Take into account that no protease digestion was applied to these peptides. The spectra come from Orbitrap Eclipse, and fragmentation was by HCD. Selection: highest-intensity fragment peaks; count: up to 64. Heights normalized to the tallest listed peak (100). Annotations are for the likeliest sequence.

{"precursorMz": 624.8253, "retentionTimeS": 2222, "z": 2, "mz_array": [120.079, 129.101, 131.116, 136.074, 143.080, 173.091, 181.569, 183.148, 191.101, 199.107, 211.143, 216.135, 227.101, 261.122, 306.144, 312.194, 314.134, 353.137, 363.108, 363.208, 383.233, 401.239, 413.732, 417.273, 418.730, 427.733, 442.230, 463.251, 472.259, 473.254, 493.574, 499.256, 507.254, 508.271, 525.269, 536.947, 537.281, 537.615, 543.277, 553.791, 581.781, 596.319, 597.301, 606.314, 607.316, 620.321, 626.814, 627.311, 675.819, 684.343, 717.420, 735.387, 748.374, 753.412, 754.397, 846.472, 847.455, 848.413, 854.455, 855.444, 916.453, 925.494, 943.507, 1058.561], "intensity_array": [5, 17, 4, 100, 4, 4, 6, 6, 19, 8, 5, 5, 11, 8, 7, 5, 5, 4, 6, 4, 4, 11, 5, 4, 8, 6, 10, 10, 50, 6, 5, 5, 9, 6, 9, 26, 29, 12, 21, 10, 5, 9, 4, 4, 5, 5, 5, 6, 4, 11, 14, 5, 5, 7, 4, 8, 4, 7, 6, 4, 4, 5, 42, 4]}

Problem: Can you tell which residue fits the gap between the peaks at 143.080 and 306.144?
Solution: The distance between the peaks is 163.064, which fits the residue mass of tyrosine (Y), 163.063.

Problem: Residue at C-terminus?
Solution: Alanine, symbol A.

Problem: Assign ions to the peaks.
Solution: 191.10 -> y2 +TA, 401.24 -> y4 +PL, 717.42 -> y7 +SKT, 846.47 -> y8 +E, 943.51 -> y9 +P, 472.26 -> y9++, 553.79 -> y10++ +Y, 143.08 -> b2 +AA, 306.14 -> b3 +Y, 848.41 -> b8, 1058.56 -> b10 +PL, 173.09 -> y2-H2O, 383.23 -> y4-H2O, 925.49 -> y9-H2O, 463.25 -> y9-H2O++, 183.15 -> int. PL-CO, 199.11 -> int. TP, 211.14 -> int. PL, 216.14 -> int. SK, 227.10 -> int. PE, 261.12 -> int. YP, 312.19 -> int. TPL, 314.13 -> int. PES, 442.23 -> int. PESK, 543.28 -> int. PESKT, 136.07 -> imm. Y

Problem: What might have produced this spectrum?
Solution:
1. AAYPESKTPLTA: 0.99

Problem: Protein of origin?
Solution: Immunoglobulin heavy constant alpha 1 (IGHA1, P01876), residues 206 to 217.

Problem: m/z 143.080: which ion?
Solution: mz=143.080; ion=b2; description=the first 2 residues (AA), charge 1+

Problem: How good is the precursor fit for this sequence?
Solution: The calculated m/z is 624.8272, so the error is -3.0 ppm.

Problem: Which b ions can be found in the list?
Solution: b2, b3, b8 and b10.